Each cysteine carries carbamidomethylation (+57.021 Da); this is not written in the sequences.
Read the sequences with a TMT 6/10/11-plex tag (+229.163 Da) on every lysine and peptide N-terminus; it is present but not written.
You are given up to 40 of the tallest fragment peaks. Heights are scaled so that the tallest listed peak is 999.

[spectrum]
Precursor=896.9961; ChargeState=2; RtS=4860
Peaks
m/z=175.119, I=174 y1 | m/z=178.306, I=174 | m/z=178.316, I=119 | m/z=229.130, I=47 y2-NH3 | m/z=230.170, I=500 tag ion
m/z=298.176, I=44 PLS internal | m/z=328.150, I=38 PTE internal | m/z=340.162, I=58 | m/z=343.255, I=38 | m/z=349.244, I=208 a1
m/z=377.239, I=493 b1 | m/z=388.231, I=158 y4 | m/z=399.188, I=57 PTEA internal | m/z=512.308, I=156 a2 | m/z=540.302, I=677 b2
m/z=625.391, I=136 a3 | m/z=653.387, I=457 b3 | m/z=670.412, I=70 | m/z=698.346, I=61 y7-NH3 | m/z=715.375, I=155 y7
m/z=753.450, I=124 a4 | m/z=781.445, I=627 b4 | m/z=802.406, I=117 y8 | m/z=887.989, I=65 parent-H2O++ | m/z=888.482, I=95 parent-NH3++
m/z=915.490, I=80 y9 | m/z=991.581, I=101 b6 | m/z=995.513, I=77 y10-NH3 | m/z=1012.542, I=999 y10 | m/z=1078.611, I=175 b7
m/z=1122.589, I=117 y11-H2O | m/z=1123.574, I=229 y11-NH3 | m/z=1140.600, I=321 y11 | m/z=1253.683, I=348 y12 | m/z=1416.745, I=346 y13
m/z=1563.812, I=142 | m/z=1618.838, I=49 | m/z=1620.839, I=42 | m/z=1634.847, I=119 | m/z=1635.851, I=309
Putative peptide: FYIQPLSPTEAAAR [99%]
Modified residues: only the fixed ones
Monoisotopic mass: 1791.9722 Da
Backbone bonds with an ion: 9 of 13
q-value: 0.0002
Observed mass: 1791.978 Da
Stretches of unproven order: P8-E10

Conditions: The material is from Arabidopsis thaliana. The enzyme used for digestion was trypsin. Spectra were acquired by HCD fragmentation; the instrument was Orbitrap Fusion Lumos.